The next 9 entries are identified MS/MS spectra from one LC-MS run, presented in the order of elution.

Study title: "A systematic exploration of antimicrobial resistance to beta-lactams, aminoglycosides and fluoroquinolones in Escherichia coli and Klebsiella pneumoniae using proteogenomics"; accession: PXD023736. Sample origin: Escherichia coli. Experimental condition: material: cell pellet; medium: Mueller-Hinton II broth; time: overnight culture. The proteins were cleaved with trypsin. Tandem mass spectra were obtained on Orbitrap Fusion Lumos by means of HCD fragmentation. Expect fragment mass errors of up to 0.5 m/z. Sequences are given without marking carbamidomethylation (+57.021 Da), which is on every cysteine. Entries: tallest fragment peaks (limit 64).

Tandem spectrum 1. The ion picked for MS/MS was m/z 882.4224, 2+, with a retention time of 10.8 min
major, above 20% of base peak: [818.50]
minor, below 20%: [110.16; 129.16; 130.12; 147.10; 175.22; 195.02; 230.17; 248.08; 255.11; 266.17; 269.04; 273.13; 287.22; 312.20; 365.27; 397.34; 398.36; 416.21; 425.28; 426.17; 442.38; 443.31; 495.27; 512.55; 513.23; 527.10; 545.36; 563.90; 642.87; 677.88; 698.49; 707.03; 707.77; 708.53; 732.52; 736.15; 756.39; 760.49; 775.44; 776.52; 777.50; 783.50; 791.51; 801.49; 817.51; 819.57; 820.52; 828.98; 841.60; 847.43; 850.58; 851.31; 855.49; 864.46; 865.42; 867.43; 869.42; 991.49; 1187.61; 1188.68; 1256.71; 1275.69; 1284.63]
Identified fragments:
175.22	b(2)
110.16	imm H
129.16	y(1)-H2O
425.28	b(4)
Leading candidate: SSIHSYRGPGLEEGM(ox)K, strong, 90%
Modifications: oxidation on M15; Calculated mass: 1762.8308 Da; Order taken from the database: I3-H4, S5-K16

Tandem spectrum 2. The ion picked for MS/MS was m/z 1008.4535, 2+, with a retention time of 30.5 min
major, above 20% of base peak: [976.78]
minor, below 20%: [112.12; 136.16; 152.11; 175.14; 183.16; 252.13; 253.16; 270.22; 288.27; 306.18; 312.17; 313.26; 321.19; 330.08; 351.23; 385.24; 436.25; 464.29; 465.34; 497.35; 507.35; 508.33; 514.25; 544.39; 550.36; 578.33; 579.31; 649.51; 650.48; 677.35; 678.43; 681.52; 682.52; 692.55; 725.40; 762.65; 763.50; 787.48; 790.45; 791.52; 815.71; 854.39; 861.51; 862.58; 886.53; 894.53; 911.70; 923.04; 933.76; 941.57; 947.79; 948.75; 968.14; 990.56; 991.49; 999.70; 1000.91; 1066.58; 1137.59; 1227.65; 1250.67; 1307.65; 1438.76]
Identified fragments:
136.16	imm Y
175.14	y(1)
677.35	y(12)-H2O 2+
725.40	y(6)
253.16	b(2)-NH3
385.24	b(3)
514.25	b(4)
854.39	y(7)
999.70	p-H2O 2+
321.19	y(2)-NH3
270.22	b(2)
508.33	y(4)
Leading candidate: IRDEMGLAM(ox)EEGCGIYR, strong, 95%
Modifications: oxidation on M9; Calculated mass: 2014.8911 Da; Order taken from the database: I1-R2, M5-E10, G12-C13, G14-Y16

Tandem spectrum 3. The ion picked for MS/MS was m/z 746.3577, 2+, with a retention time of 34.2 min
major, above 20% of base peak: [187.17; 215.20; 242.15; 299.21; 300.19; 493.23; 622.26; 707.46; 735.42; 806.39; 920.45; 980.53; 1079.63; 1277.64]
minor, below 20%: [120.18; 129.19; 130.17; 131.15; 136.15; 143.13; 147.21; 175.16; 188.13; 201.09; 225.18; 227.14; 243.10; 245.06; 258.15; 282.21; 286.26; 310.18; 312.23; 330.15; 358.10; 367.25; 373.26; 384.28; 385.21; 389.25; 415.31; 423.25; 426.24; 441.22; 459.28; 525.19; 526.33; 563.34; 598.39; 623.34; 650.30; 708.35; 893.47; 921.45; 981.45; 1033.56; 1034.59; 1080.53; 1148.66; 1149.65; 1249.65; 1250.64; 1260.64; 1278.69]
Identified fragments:
187.17	a(2)
920.45	y(8)
1277.64	y(11)
215.20	b(2)
735.42	y(6)
622.26	y(5)
806.39	y(7)
493.23	y(4)
1148.66	y(10)
1278.69	y(11) M+1
921.45	y(8) M+1
1033.56	y(9)
175.16	y(1)
459.28	b(4)
1149.65	y(10) M+1
441.22	b(4)-H2O
1034.59	y(9) M+1
623.34	y(5) M+1
1260.64	y(11)-NH3
389.25	y(3)-NH3
Leading candidate: TIEDLNAIESCAR, very strong, 99%
Modifications: only the fixed ones; Calculated mass: 1490.7035 Da; Order taken from the database: T1-I2, S10-A12

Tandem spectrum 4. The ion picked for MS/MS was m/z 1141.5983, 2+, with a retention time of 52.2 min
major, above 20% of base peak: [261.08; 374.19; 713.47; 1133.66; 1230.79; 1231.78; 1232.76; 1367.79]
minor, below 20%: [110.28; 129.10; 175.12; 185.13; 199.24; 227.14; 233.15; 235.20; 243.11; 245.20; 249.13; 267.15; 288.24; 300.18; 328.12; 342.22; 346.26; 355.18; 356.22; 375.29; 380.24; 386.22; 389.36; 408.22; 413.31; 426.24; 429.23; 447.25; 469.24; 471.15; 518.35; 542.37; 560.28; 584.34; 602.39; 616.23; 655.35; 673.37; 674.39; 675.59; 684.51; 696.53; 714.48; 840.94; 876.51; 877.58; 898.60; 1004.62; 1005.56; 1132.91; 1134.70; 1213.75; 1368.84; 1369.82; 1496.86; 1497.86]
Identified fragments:
1230.79	y(10)
1231.78	y(10) M+1
261.08	b(2)
713.47	y(6)
1367.79	y(11)
374.19	b(3)
1133.66	y(9)
1368.84	y(11) M+1
356.22	b(3)-H2O
233.15	a(2)
714.48	y(6) M+1
876.51	y(7)
175.12	y(1)
673.37	b(6)
616.23	y(5) or y(10) 2+
584.34	b(5)-H2O
655.35	b(6)-H2O
1496.86	y(12)
1004.62	y(8)
675.59	y(11)-H2O 2+
1497.86	y(12) M+1
110.28	imm H
1213.75	y(10)-NH3
684.51	y(11) 2+
877.58	y(7) M+1
1005.56	y(8) M+1
840.94	y(14) 2+
469.24	b(4)-H2O
602.39	b(5)
346.26	a(3)
243.11	b(2)-H2O
1134.70	y(9) M+1
288.24	y(2)
375.29	b(3) M+1
674.39	b(6) M+1
898.60	y(15) 2+
389.36	y(3)
Leading candidate: EMLLDAIEHPEKYPNLTIR, very strong, 99%
Modifications: none; Calculated mass: 2281.1777 Da; Order taken from the database: E1-M2, P14-L16

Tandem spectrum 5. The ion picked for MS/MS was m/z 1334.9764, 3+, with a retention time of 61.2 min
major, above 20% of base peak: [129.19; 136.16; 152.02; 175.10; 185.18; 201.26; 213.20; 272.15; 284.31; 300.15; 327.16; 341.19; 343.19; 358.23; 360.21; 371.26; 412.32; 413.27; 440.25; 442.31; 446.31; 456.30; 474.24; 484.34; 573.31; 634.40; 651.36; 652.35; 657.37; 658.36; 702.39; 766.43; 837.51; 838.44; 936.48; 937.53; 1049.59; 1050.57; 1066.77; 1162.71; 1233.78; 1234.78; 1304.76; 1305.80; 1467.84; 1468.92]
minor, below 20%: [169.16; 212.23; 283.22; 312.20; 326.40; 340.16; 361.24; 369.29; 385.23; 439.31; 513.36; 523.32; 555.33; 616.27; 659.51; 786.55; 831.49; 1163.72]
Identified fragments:
651.36	y(5)
837.51	y(7)
936.48	y(8)
1049.59	y(9)
213.20	b(2)
185.18	a(2)
766.43	y(6)
1304.76	y(12)
1233.78	y(11)
1162.71	y(10)
136.16	imm Y
1467.84	y(13)
652.35	y(5) M+1
284.31	b(3)
175.10	y(1)
1050.57	y(9) M+1
838.44	y(7) M+1
343.19	y(3)-NH3
937.53	y(8) M+1
484.34	b(5)
1468.92	y(13) M+1
360.21	y(3)
413.27	b(4)
634.40	y(5)-NH3
1305.80	y(12) M+1
358.23	b(7) 2+
1234.78	y(11) M+1
555.33	b(6)
523.32	y(4)
1163.72	y(10) M+1
326.40	y(5) 2+
786.55	b(8)
Leading candidate: IVAEAACAEGETIHNM(ox)PGGATPDQVYAALLVADQYGQR, very strong, 98%
Modifications: oxidation on M16; Calculated mass: 4001.8888 Da; Order taken from the database: I1-V2, E9-V25, G36-Q37

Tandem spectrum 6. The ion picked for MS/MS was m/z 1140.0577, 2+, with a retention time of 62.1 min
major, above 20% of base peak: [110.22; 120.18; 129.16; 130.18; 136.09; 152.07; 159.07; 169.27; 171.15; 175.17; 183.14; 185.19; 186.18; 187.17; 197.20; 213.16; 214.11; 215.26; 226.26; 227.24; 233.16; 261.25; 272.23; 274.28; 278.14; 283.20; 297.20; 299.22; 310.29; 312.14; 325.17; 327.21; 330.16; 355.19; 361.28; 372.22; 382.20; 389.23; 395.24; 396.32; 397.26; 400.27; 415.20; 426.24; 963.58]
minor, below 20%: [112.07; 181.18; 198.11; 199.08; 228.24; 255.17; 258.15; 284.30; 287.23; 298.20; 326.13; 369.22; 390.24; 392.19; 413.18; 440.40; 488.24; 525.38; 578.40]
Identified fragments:
175.17	y(1)
272.23	b(3)
159.07	b(2)
382.20	b(5)-H2O
963.58	y(8)
372.22	a(5) or y(3)-H2O
400.27	b(5)
Leading candidate: TGIGAITLIDMDDVCVTNTNR, strong, 90%
Modifications: only the fixed ones; Calculated mass: 2278.0933 Da; Order taken from the database: T1-G2, G4-A5, I6-D13, V14-N20

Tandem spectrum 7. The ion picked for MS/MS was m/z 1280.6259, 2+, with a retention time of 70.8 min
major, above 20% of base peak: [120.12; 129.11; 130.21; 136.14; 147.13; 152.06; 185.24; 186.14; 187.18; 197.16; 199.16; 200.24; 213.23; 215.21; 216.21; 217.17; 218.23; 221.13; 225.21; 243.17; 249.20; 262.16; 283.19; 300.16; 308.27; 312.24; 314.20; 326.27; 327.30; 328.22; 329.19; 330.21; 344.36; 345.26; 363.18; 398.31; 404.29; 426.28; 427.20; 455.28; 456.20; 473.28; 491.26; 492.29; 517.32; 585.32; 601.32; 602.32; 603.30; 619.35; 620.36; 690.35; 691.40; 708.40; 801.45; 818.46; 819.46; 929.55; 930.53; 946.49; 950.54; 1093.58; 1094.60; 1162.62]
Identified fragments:
491.26	y(5) or b(4)
215.21	a(2)
690.35	y(7)
120.12	imm F
243.17	b(2)
218.23	y(2)
619.35	y(6)
129.11	y(1)-H2O
404.29	y(4)
691.40	y(7) M+1
1093.58	y(10)
344.36	b(3)
225.21	b(2)-H2O
1094.60	y(10) M+1
147.13	y(1)
818.46	y(8)
946.49	y(9)
620.36	y(6) M+1
Leading candidate: ELTFNTDFGDLTLFQQAQSGEAK, strong, 90%
Modifications: none; Calculated mass: 2559.2129 Da; Order taken from the database: E1-L2, F4-L13, Q18-S19, G20-E21

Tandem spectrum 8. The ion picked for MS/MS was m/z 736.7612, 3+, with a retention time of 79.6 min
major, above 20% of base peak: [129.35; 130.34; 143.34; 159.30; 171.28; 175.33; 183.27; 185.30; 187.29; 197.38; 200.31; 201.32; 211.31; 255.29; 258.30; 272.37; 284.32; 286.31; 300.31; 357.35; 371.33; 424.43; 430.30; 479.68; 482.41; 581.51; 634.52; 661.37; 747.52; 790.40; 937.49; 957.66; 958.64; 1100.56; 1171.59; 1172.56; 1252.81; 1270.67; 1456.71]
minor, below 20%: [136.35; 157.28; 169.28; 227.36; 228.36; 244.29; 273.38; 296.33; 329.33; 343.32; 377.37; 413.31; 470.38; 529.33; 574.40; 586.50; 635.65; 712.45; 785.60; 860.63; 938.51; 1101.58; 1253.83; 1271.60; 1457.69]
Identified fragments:
272.37	a(2)
957.66	y(9)
159.30	imm W
300.31	b(2)
747.52	y(7)
1252.81	y(12)
479.68	y(9) 2+
634.52	y(6)
958.64	y(9) M+1
1253.83	y(12) M+1
712.45	b(5)-NH3
860.63	y(8)
377.37	y(3)
Leading candidate: WIWDQVKPVVPLLSAVMVK, strong, 90%
Modifications: none; Calculated mass: 2207.2541 Da; Order taken from the database: W1-I2, W3-K7, P8-V10, S14-V16, M17-K19

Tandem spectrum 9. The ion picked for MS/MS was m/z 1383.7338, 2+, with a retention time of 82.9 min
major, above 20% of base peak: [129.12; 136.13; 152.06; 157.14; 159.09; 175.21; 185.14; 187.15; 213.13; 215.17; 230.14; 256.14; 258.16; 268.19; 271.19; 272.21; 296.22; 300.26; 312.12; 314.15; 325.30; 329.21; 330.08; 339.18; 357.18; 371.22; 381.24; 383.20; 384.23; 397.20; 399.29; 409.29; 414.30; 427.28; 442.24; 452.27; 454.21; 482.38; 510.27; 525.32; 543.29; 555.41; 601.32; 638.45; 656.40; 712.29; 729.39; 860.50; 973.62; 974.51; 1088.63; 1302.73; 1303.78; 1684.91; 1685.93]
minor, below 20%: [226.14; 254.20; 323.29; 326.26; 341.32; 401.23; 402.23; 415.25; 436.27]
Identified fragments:
973.62	y(8)
159.09	imm W
1684.91	y(15)
442.24	b(4)
1302.73	y(11)
414.30	a(4)
185.14	b(2)
256.14	b(3)
974.51	y(8) M+1
175.21	y(1)
157.14	a(2) or y(1)-H2O
656.40	b(6)
1685.93	y(15) M+1
729.39	y(6)
860.50	y(7)
1088.63	y(9)
1303.78	y(11) M+1
601.32	y(5)
555.41	b(5)
638.45	b(6)-H2O
402.23	y(3)
Leading candidate: IAAWLTPDTIPGLDTLDLMQAQQVR, very strong, 99%
Modifications: none; Calculated mass: 2765.4422 Da; Order taken from the database: I1-A2, P7-I10, P11-D14, T15-L16, A21-Q22, Q23-V24